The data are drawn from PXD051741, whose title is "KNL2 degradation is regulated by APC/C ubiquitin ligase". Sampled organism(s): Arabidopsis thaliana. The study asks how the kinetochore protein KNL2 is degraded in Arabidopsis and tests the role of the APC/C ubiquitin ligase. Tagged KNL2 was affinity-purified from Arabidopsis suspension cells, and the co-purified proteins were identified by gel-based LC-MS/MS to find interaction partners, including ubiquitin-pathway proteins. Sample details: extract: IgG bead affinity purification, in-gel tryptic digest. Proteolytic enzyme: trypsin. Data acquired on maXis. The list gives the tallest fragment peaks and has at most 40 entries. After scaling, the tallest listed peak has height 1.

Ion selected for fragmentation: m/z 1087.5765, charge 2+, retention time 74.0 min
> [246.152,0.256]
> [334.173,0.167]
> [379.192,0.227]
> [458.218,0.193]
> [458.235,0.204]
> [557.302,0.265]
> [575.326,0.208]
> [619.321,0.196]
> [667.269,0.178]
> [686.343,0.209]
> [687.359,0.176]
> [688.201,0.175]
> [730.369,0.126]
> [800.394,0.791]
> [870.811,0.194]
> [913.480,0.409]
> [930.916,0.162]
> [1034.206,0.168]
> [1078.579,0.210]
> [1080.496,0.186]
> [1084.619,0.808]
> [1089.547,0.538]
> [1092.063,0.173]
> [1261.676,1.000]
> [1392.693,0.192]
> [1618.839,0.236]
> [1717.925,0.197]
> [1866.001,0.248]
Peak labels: y2 +AR (246.152); y11 (1261.676); b4 (458.235); b5 +V (557.302); b6 +E (686.343); b7 +N (800.394); b8 +L (913.480); parent-H2O++ (1078.579)
Rank 1: NPVFVENLPVEFILTTDAR (strong)
PTMs: none
Molecular formula: C100H156N24O30
Error: -1.6 ppm
Explained intensity: 41%
Bonds covered: 6 of 18
Measured neutral mass: 2173.138 Da